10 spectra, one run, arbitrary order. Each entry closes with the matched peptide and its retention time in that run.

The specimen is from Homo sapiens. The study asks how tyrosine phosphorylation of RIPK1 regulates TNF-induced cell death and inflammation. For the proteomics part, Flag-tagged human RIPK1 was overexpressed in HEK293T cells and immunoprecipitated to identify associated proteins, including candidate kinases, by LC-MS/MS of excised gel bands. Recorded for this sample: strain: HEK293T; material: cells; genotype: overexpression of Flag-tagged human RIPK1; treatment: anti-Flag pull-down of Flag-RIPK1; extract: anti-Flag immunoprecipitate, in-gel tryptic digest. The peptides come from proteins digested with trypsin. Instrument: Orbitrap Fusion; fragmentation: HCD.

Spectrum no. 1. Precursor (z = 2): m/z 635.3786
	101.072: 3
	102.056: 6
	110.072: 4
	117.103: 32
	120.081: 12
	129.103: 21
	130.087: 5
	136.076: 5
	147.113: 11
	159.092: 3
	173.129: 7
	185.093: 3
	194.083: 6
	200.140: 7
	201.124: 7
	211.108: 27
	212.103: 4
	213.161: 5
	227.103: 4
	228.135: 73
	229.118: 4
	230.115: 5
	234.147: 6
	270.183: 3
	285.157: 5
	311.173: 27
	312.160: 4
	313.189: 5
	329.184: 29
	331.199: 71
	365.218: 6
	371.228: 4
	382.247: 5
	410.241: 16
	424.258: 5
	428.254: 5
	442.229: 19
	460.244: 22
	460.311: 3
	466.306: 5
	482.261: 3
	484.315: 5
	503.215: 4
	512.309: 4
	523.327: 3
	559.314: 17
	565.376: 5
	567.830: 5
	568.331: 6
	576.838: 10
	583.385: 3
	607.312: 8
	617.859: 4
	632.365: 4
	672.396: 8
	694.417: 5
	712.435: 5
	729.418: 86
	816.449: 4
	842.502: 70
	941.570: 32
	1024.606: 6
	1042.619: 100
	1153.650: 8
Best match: VQTVLGLVEPSK, confident
Peaks accounted for:
	101.072: 3 imm. Q
	102.056: 6 imm. E
	110.072: 4 ?
	117.103: 32 ?
	120.081: 12 ?
	129.103: 21 y1-H2O
	130.087: 5 y1-NH3
	136.076: 5 ?
	147.113: 11 y1
	159.092: 3 ?
	173.129: 7 int TV-CO
	185.093: 3 int PS
	194.083: 6 ?
	200.140: 7 a2
	201.124: 7 int TV
	211.108: 27 b2-NH3
	212.103: 4 int QT-H2O
	213.161: 5 int VL
	227.103: 4 int EP
	228.135: 73 b2
	229.118: 4 int VE
	230.115: 5 int QT
	234.147: 6 y2
	270.183: 3 int VLG
	285.157: 5 ?
	311.173: 27 b3-H2O
	312.160: 4 b3-NH3
	313.189: 5 y3-H2O
	329.184: 29 b3
	331.199: 71 y3
	365.218: 6 ?
	371.228: 4 int TVLG
	382.247: 5 ?
	410.241: 16 b4-H2O
	424.258: 5 ?
	428.254: 5 b4
	442.229: 19 y4-H2O
	460.244: 22 y4
	460.311: 3 ?
	466.306: 5 ?
	482.261: 3 ?
	484.315: 5 ?
	503.215: 4 ?
	512.309: 4 ?
	523.327: 3 b5-H2O
	559.314: 17 y5
	565.376: 5 ?
	567.830: 5 ?
	568.331: 6 ?
	576.838: 10 y11-H2O++
	583.385: 3 ?
	607.312: 8 ?
	617.859: 4 ?
	632.365: 4 ?
	672.396: 8 y6
	694.417: 5 b7-NH3
	712.435: 5 ?
	729.418: 86 y7
	816.449: 4 ?
	842.502: 70 y8
	941.570: 32 y9
	1024.606: 6 y10-H2O
	1042.619: 100 y10
	1153.650: 8 y11-NH3
RT: 61.1 min

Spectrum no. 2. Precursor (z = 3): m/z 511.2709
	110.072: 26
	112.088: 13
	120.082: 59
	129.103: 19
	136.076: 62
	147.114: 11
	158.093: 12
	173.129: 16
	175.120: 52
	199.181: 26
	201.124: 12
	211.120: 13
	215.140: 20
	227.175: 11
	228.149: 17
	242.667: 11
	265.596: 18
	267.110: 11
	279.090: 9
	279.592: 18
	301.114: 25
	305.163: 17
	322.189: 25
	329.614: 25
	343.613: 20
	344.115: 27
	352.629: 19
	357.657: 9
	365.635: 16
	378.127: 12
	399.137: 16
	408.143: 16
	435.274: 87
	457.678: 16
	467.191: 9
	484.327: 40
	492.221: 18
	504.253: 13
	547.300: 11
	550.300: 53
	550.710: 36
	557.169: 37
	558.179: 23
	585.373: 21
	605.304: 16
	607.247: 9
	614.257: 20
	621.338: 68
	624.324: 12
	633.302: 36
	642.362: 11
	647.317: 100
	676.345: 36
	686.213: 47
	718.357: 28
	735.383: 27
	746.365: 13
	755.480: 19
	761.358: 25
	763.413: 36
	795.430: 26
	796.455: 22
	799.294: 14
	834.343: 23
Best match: HEAEFYGITPLVR, confident
Peaks accounted for:
	110.072: 26 imm. H
	112.088: 13 imm. R-NH3
	120.082: 59 imm. F
	129.103: 19 ?
	136.076: 62 imm. Y
	147.114: 11 ?
	158.093: 12 y1-NH3
	173.129: 16 ?
	175.120: 52 y1
	199.181: 26 ?
	201.124: 12 ?
	211.120: 13 ?
	215.140: 20 ?
	227.175: 11 ?
	228.149: 17 ?
	242.667: 11 y4++
	265.596: 18 ?
	267.110: 11 b2
	279.090: 9 ?
	279.592: 18 ?
	301.114: 25 ?
	305.163: 17 ?
	322.189: 25 ?
	329.614: 25 ?
	343.613: 20 ?
	344.115: 27 ?
	352.629: 19 ?
	357.657: 9 ?
	365.635: 16 ?
	378.127: 12 ?
	399.137: 16 ?
	408.143: 16 ?
	435.274: 87 ?
	457.678: 16 ?
	467.191: 9 b4
	484.327: 40 y4
	492.221: 18 ?
	504.253: 13 ?
	547.300: 11 ?
	550.300: 53 ?
	550.710: 36 ?
	557.169: 37 ?
	558.179: 23 ?
	585.373: 21 y5
	605.304: 16 ?
	607.247: 9 ?
	614.257: 20 b5
	621.338: 68 ?
	624.324: 12 ?
	633.302: 36 ?
	642.362: 11 ?
	647.317: 100 ?
	676.345: 36 ?
	686.213: 47 ?
	718.357: 28 ?
	735.383: 27 ?
	746.365: 13 ?
	755.480: 19 y7
	761.358: 25 ?
	763.413: 36 ?
	795.430: 26 ?
	796.455: 22 ?
	799.294: 14 ?
	834.343: 23 b7
RT: 59.1 min

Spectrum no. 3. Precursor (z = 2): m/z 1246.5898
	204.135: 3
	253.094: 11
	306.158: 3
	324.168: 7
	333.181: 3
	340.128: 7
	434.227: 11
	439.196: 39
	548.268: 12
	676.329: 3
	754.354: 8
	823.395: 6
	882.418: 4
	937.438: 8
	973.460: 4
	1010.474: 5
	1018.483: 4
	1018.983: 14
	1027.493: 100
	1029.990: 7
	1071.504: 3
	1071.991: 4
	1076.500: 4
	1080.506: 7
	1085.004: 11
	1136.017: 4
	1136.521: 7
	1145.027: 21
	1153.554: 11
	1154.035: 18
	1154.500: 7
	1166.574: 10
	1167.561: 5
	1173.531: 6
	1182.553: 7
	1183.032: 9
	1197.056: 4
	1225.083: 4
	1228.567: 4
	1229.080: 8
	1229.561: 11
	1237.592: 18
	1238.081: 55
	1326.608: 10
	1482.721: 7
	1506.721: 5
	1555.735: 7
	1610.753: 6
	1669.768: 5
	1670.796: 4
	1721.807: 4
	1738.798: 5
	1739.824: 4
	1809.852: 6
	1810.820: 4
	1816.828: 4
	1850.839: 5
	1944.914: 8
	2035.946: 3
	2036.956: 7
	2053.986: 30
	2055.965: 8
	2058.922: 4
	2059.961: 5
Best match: VSHDPFAQQRPYENFQNTEGK, confident
Peaks accounted for:
	204.135: 3 y2
	253.094: 11 int HD
	306.158: 3 b3-H2O
	324.168: 7 b3
	333.181: 3 y3
	340.128: 7 int SHD
	434.227: 11 y4
	439.196: 39 b4
	548.268: 12 y5
	676.329: 3 y6
	754.354: 8 b7
	823.395: 6 y7
	882.418: 4 b8
	937.438: 8 y8
	973.460: 4 ?
	1010.474: 5 b9
	1018.483: 4 y17-H2O++
	1018.983: 14 y17-NH3++
	1027.493: 100 y17++
	1029.990: 7 b17++
	1071.504: 3 b18-H2O++
	1071.991: 4 b18-NH3++
	1076.500: 4 y18-NH3++
	1080.506: 7 b18++
	1085.004: 11 y18++
	1136.017: 4 b19-H2O++
	1136.521: 7 b19-NH3++
	1145.027: 21 b19++
	1153.554: 11 y19++
	1154.035: 18 ?
	1154.500: 7 ?
	1166.574: 10 b10
	1167.561: 5 ?
	1173.531: 6 b20++
	1182.553: 7 ?
	1183.032: 9 ?
	1197.056: 4 y20++
	1225.083: 4 ?
	1228.567: 4 ?
	1229.080: 8 ?
	1229.561: 11 y10
	1237.592: 18 parent-H2O++
	1238.081: 55 parent-NH3++
	1326.608: 10 y11
	1482.721: 7 y12
	1506.721: 5 ?
	1555.735: 7 b13
	1610.753: 6 y13
	1669.768: 5 b14
	1670.796: 4 ?
	1721.807: 4 y14-NH3
	1738.798: 5 y14
	1739.824: 4 ?
	1809.852: 6 y15
	1810.820: 4 ?
	1816.828: 4 b15
	1850.839: 5 ?
	1944.914: 8 b16
	2035.946: 3 y17-H2O
	2036.956: 7 y17-NH3
	2053.986: 30 y17
	2055.965: 8 ?
	2058.922: 4 b17
	2059.961: 5 ?
RT: 39.1 min

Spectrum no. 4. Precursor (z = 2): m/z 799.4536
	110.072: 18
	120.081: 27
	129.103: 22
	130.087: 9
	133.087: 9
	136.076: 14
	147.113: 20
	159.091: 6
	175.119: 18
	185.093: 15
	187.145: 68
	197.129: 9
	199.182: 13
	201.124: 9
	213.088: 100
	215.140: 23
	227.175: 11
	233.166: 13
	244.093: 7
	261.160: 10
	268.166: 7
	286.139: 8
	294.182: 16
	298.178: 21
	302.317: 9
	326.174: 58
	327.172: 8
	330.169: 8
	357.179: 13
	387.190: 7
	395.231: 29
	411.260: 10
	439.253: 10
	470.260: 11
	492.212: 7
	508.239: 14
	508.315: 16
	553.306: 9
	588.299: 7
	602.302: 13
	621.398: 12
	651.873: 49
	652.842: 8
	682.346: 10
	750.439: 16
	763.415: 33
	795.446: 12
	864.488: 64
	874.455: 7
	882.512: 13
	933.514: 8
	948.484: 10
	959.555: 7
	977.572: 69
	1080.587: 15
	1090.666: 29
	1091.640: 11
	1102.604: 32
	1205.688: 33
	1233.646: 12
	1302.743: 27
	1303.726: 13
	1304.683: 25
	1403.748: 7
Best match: [-17.0265]-QAIPDIINEILTFK, confident
Peaks accounted for:
	110.072: 18 ?
	120.081: 27 imm. F
	129.103: 22 y1-H2O
	130.087: 9 y1-NH3
	133.087: 9 ?
	136.076: 14 ?
	147.113: 20 y1
	159.091: 6 ?
	175.119: 18 ?
	185.093: 15 ?
	187.145: 68 ?
	197.129: 9 ?
	199.182: 13 ?
	201.124: 9 ?
	213.088: 100 ?
	215.140: 23 ?
	227.175: 11 ?
	233.166: 13 ?
	244.093: 7 ?
	261.160: 10 ?
	268.166: 7 a3
	286.139: 8 ?
	294.182: 16 y2
	298.178: 21 ?
	302.317: 9 ?
	326.174: 58 int IPD
	327.172: 8 ?
	330.169: 8 ?
	357.179: 13 int INE
	387.190: 7 ?
	395.231: 29 y3
	411.260: 10 ?
	439.253: 10 ?
	470.260: 11 int IINE
	492.212: 7 ?
	508.239: 14 b5
	508.315: 16 y4
	553.306: 9 ?
	588.299: 7 ?
	602.302: 13 ?
	621.398: 12 y5
	651.873: 49 y11++
	652.842: 8 ?
	682.346: 10 int PDIINE
	750.439: 16 y6
	763.415: 33 ?
	795.446: 12 ?
	864.488: 64 y7
	874.455: 7 ?
	882.512: 13 ?
	933.514: 8 ?
	948.484: 10 ?
	959.555: 7 y8-H2O
	977.572: 69 y8
	1080.587: 15 ?
	1090.666: 29 y9
	1091.640: 11 ?
	1102.604: 32 ?
	1205.688: 33 y10
	1233.646: 12 ?
	1302.743: 27 y11
	1303.726: 13 ?
	1304.683: 25 ?
	1403.748: 7 ?
RT: 111.6 min

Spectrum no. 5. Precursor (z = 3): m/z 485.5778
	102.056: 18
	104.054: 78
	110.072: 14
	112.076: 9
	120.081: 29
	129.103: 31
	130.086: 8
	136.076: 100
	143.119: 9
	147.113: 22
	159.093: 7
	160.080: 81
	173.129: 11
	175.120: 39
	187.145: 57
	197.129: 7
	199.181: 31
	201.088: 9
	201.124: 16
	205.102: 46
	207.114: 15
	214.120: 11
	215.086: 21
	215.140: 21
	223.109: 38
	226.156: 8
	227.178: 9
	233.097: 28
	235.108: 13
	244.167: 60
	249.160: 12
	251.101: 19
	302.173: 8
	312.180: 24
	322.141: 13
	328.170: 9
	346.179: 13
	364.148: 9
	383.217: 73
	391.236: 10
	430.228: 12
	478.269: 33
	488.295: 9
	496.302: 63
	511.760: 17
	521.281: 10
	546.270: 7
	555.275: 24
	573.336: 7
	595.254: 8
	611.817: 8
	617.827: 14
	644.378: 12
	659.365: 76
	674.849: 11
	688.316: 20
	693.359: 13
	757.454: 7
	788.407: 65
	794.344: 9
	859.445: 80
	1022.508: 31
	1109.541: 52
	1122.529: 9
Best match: MTLSYAEYLAHR, confident
Peaks accounted for:
	102.056: 18 imm. E
	104.054: 78 imm. M
	110.072: 14 imm. H
	112.076: 9 ?
	120.081: 29 ?
	129.103: 31 ?
	130.086: 8 ?
	136.076: 100 imm. Y
	143.119: 9 ?
	147.113: 22 ?
	159.093: 7 ?
	160.080: 81 ?
	173.129: 11 int LS-CO
	175.120: 39 y1
	187.145: 57 int TL-CO
	197.129: 7 int TL-H2O
	199.181: 31 ?
	201.088: 9 int AE
	201.124: 16 int LS
	205.102: 46 a2
	207.114: 15 int YA-CO
	214.120: 11 ?
	215.086: 21 b2-H2O
	215.140: 21 int TL
	223.109: 38 ?
	226.156: 8 ?
	227.178: 9 ?
	233.097: 28 b2
	235.108: 13 int YA
	244.167: 60 ?
	249.160: 12 ?
	251.101: 19 ?
	302.173: 8 int TLS
	312.180: 24 y2
	322.141: 13 int SYA
	328.170: 9 b3-H2O
	346.179: 13 b3
	364.148: 9 ?
	383.217: 73 y3
	391.236: 10 ?
	430.228: 12 y7++
	478.269: 33 ?
	488.295: 9 ?
	496.302: 63 y4
	511.760: 17 y8++
	521.281: 10 ?
	546.270: 7 y9-H2O++
	555.275: 24 y9++
	573.336: 7 ?
	595.254: 8 ?
	611.817: 8 y10++
	617.827: 14 ?
	644.378: 12 ?
	659.365: 76 y5
	674.849: 11 ?
	688.316: 20 ?
	693.359: 13 ?
	757.454: 7 ?
	788.407: 65 y6
	794.344: 9 ?
	859.445: 80 y7
	1022.508: 31 y8
	1109.541: 52 y9
	1122.529: 9 ?
RT: 54.2 min

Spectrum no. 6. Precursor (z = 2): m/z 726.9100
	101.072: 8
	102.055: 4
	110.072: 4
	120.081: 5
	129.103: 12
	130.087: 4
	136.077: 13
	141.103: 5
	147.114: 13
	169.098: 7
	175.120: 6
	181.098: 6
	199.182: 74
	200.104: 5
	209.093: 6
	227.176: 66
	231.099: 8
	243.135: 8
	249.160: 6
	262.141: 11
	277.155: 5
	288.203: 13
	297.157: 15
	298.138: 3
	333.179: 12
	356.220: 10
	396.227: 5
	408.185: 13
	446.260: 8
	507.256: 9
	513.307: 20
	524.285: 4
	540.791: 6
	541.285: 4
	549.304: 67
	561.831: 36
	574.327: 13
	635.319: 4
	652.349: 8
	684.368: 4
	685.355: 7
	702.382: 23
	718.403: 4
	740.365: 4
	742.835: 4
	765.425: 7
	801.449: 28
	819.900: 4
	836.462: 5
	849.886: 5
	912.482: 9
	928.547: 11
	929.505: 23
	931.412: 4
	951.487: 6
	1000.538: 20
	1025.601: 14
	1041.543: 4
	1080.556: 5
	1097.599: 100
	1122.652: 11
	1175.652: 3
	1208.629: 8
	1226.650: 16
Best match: LLEPAQVQQLADK, confident
Peaks accounted for:
	101.072: 8 imm. Q
	102.055: 4 imm. E
	110.072: 4 ?
	120.081: 5 ?
	129.103: 12 y1-H2O
	130.087: 4 y1-NH3
	136.077: 13 ?
	141.103: 5 int PA-CO
	147.114: 13 y1
	169.098: 7 int PA
	175.120: 6 ?
	181.098: 6 ?
	199.182: 74 a2
	200.104: 5 int AQ
	209.093: 6 ?
	227.176: 66 b2
	231.099: 8 ?
	243.135: 8 int LE
	249.160: 6 ?
	262.141: 11 y2
	277.155: 5 ?
	288.203: 13 ?
	297.157: 15 int PAQ
	298.138: 3 ?
	333.179: 12 y3
	356.220: 10 b3
	396.227: 5 int PAQV
	408.185: 13 ?
	446.260: 8 y4
	507.256: 9 ?
	513.307: 20 ?
	524.285: 4 int PAQVQ
	540.791: 6 y10-NH3++
	541.285: 4 ?
	549.304: 67 y10++
	561.831: 36 ?
	574.327: 13 y5
	635.319: 4 ?
	652.349: 8 int PAQVQQ
	684.368: 4 y6-H2O
	685.355: 7 y6-NH3
	702.382: 23 y6
	718.403: 4 parent-NH3++
	740.365: 4 ?
	742.835: 4 ?
	765.425: 7 ?
	801.449: 28 y7
	819.900: 4 ?
	836.462: 5 ?
	849.886: 5 ?
	912.482: 9 y8-NH3
	928.547: 11 ?
	929.505: 23 y8
	931.412: 4 ?
	951.487: 6 ?
	1000.538: 20 y9
	1025.601: 14 ?
	1041.543: 4 ?
	1080.556: 5 ?
	1097.599: 100 y10
	1122.652: 11 ?
	1175.652: 3 ?
	1208.629: 8 y11-H2O
	1226.650: 16 y11
RT: 54.8 min

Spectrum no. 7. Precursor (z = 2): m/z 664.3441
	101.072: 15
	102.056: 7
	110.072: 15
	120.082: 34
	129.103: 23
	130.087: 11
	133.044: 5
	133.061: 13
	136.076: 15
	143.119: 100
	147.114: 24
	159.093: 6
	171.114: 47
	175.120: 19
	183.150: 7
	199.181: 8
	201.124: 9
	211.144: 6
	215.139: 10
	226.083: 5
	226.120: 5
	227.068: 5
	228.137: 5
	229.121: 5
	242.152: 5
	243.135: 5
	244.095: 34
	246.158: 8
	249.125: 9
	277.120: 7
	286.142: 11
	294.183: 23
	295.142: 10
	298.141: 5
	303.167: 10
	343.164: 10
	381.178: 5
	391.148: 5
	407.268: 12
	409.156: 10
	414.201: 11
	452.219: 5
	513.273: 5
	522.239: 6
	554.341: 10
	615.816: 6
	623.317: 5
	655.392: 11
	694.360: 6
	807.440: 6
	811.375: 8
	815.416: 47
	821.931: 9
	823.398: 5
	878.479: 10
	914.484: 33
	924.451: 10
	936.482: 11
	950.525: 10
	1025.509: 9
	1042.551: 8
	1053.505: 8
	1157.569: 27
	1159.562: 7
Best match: AVDQVC[+57.0215]TFLFK, confident
Peaks accounted for:
	101.072: 15 imm. Q
	102.056: 7 ?
	110.072: 15 ?
	120.082: 34 imm. F
	129.103: 23 y1-H2O
	130.087: 11 y1-NH3
	133.044: 5 imm. C(cam)
	133.061: 13 ?
	136.076: 15 ?
	143.119: 100 a2
	147.114: 24 y1
	159.093: 6 ?
	171.114: 47 b2
	175.120: 19 ?
	183.150: 7 ?
	199.181: 8 ?
	201.124: 9 ?
	211.144: 6 ?
	215.139: 10 ?
	226.083: 5 ?
	226.120: 5 ?
	227.068: 5 ?
	228.137: 5 int QV
	229.121: 5 ?
	242.152: 5 ?
	243.135: 5 ?
	244.095: 34 int DQ
	246.158: 8 ?
	249.125: 9 int TF
	277.120: 7 ?
	286.142: 11 b3
	294.183: 23 y2
	295.142: 10 ?
	298.141: 5 ?
	303.167: 10 ?
	343.164: 10 int VDQ
	381.178: 5 ?
	391.148: 5 int C[+57.0215]TF-H2O
	407.268: 12 y3
	409.156: 10 int C[+57.0215]TF
	414.201: 11 b4
	452.219: 5 ?
	513.273: 5 b5
	522.239: 6 int C[+57.0215]TFL
	554.341: 10 y4
	615.816: 6 ?
	623.317: 5 ?
	655.392: 11 y5
	694.360: 6 ?
	807.440: 6 ?
	811.375: 8 ?
	815.416: 47 y6
	821.931: 9 ?
	823.398: 5 ?
	878.479: 10 ?
	914.484: 33 y7
	924.451: 10 ?
	936.482: 11 ?
	950.525: 10 ?
	1025.509: 9 y8-NH3
	1042.551: 8 y8
	1053.505: 8 ?
	1157.569: 27 y9
	1159.562: 7 ?
RT: 71.1 min

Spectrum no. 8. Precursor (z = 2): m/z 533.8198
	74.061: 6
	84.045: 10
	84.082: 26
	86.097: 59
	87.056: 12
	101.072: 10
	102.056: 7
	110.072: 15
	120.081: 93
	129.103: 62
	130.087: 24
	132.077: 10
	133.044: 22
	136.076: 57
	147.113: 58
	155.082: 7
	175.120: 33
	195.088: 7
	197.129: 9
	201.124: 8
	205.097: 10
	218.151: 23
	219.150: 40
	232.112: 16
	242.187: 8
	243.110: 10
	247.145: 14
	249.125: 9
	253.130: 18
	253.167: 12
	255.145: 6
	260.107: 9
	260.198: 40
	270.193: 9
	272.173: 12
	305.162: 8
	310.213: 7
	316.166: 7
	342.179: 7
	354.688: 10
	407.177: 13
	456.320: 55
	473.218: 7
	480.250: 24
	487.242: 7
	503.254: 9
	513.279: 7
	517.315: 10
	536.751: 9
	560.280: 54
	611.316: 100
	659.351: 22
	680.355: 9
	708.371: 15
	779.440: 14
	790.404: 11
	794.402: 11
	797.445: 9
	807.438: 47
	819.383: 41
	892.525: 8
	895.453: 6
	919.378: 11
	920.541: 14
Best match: LRPEDPVLK, confident
Peaks accounted for:
	74.061: 6 ?
	84.045: 10 imm. E-H2O
	84.082: 26 imm. K-NH3
	86.097: 59 imm. L/I
	87.056: 12 ?
	101.072: 10 ?
	102.056: 7 imm. E
	110.072: 15 ?
	120.081: 93 ?
	129.103: 62 y1-H2O
	130.087: 24 y1-NH3
	132.077: 10 ?
	133.044: 22 ?
	136.076: 57 ?
	147.113: 58 y1
	155.082: 7 ?
	175.120: 33 ?
	195.088: 7 ?
	197.129: 9 ?
	201.124: 8 ?
	205.097: 10 ?
	218.151: 23 ?
	219.150: 40 ?
	232.112: 16 ?
	242.187: 8 y2-H2O
	243.110: 10 ?
	247.145: 14 ?
	249.125: 9 ?
	253.130: 18 ?
	253.167: 12 b2-NH3
	255.145: 6 ?
	260.107: 9 ?
	260.198: 40 y2
	270.193: 9 b2
	272.173: 12 ?
	305.162: 8 ?
	310.213: 7 int PVL
	316.166: 7 ?
	342.179: 7 ?
	354.688: 10 b6++
	407.177: 13 ?
	456.320: 55 y4
	473.218: 7 ?
	480.250: 24 ?
	487.242: 7 ?
	503.254: 9 ?
	513.279: 7 ?
	517.315: 10 ?
	536.751: 9 ?
	560.280: 54 ?
	611.316: 100 b5
	659.351: 22 ?
	680.355: 9 ?
	708.371: 15 b6
	779.440: 14 y7-H2O
	790.404: 11 ?
	794.402: 11 ?
	797.445: 9 y7
	807.438: 47 b7
	819.383: 41 ?
	892.525: 8 ?
	895.453: 6 ?
	919.378: 11 ?
	920.541: 14 ?
Probable co-eluting peptide: FVC[+57.0215]VGGSPSR [z=2] - y1 175.120, b2 247.145, b3 407.177, y6 560.280, y7 659.351, y8 819.383
RT: 32.3 min

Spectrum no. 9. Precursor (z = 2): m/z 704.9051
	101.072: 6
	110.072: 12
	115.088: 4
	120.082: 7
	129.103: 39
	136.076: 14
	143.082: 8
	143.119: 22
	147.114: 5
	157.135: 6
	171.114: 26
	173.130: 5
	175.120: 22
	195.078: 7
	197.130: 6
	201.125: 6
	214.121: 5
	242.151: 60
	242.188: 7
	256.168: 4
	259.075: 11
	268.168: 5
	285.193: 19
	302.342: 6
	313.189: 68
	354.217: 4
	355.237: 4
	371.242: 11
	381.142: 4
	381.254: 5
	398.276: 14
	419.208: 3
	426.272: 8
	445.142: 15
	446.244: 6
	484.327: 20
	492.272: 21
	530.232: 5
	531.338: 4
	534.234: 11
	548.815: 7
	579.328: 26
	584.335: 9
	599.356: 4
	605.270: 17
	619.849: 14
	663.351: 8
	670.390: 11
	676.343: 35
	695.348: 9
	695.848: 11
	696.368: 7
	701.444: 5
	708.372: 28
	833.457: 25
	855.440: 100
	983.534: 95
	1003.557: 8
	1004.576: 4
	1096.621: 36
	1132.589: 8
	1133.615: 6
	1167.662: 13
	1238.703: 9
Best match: GLAAIKFEGAIYR, confident
Peaks accounted for:
	101.072: 6 ?
	110.072: 12 ?
	115.088: 4 int AA-CO
	120.082: 7 imm. F
	129.103: 39 ?
	136.076: 14 imm. Y
	143.082: 8 int AA
	143.119: 22 a2
	147.114: 5 ?
	157.135: 6 ?
	171.114: 26 b2
	173.130: 5 ?
	175.120: 22 y1
	195.078: 7 ?
	197.130: 6 ?
	201.125: 6 ?
	214.121: 5 ?
	242.151: 60 b3
	242.188: 7 int IK
	256.168: 4 int LAA
	259.075: 11 ?
	268.168: 5 ?
	285.193: 19 a4
	302.342: 6 ?
	313.189: 68 b4
	354.217: 4 ?
	355.237: 4 ?
	371.242: 11 ?
	381.142: 4 ?
	381.254: 5 ?
	398.276: 14 a5
	419.208: 3 ?
	426.272: 8 b5
	445.142: 15 ?
	446.244: 6 ?
	484.327: 20 ?
	492.272: 21 y8++
	530.232: 5 ?
	531.338: 4 ?
	534.234: 11 ?
	548.815: 7 y9++
	579.328: 26 y5
	584.335: 9 y10++
	599.356: 4 ?
	605.270: 17 ?
	619.849: 14 y11++
	663.351: 8 ?
	670.390: 11 ?
	676.343: 35 ?
	695.348: 9 ?
	695.848: 11 ?
	696.368: 7 ?
	701.444: 5 b7
	708.372: 28 y6
	833.457: 25 ?
	855.440: 100 y7
	983.534: 95 y8
	1003.557: 8 ?
	1004.576: 4 ?
	1096.621: 36 y9
	1132.589: 8 ?
	1133.615: 6 ?
	1167.662: 13 y10
	1238.703: 9 y11
Probable co-eluting peptide: QM[+15.9949]EGIYADIPVR [z=2] - y3 371.242, y4 484.327, y5 599.356, y6 670.390, y7 833.457, y9 1003.557
RT: 54.7 min

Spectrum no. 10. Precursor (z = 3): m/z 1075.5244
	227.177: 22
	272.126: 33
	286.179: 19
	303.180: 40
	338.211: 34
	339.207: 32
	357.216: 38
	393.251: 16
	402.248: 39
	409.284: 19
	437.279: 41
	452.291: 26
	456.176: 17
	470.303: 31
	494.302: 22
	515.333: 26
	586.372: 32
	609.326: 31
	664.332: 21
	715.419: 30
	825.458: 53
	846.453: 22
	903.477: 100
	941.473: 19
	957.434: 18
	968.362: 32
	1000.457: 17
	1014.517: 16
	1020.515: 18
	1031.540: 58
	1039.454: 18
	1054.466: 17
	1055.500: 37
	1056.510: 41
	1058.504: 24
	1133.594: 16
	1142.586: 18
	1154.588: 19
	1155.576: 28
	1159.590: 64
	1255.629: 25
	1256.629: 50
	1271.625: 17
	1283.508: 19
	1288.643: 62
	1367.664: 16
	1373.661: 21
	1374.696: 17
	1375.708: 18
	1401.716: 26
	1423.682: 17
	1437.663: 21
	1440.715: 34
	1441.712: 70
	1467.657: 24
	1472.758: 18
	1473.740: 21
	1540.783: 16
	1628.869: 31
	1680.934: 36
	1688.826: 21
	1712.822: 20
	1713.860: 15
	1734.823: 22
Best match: TLAALPDQDSFYDVTDALEQQGMEALVQR, confident
Peaks accounted for:
	227.177: 22 ?
	272.126: 33 ?
	286.179: 19 b3
	303.180: 40 y2
	338.211: 34 ?
	339.207: 32 b4-H2O
	357.216: 38 b4
	393.251: 16 ?
	402.248: 39 y3
	409.284: 19 ?
	437.279: 41 ?
	452.291: 26 b5-H2O
	456.176: 17 int PDQD
	470.303: 31 b5
	494.302: 22 ?
	515.333: 26 y4
	586.372: 32 y5
	609.326: 31 ?
	664.332: 21 ?
	715.419: 30 y6
	825.458: 53 ?
	846.453: 22 y7
	903.477: 100 y8
	941.473: 19 ?
	957.434: 18 ?
	968.362: 32 ?
	1000.457: 17 ?
	1014.517: 16 y9-NH3
	1020.515: 18 ?
	1031.540: 58 y9
	1039.454: 18 ?
	1054.466: 17 ?
	1055.500: 37 ?
	1056.510: 41 ?
	1058.504: 24 ?
	1133.594: 16 ?
	1142.586: 18 y10-NH3
	1154.588: 19 ?
	1155.576: 28 ?
	1159.590: 64 y10
	1255.629: 25 ?
	1256.629: 50 ?
	1271.625: 17 y11-NH3
	1283.508: 19 ?
	1288.643: 62 y11
	1367.664: 16 ?
	1373.661: 21 ?
	1374.696: 17 ?
	1375.708: 18 ?
	1401.716: 26 y12
	1423.682: 17 ?
	1437.663: 21 b13
	1440.715: 34 ?
	1441.712: 70 ?
	1467.657: 24 ?
	1472.758: 18 y13
	1473.740: 21 ?
	1540.783: 16 ?
	1628.869: 31 ?
	1680.934: 36 ?
	1688.826: 21 y15
	1712.822: 20 ?
	1713.860: 15 ?
	1734.823: 22 b16-H2O
RT: 104.3 min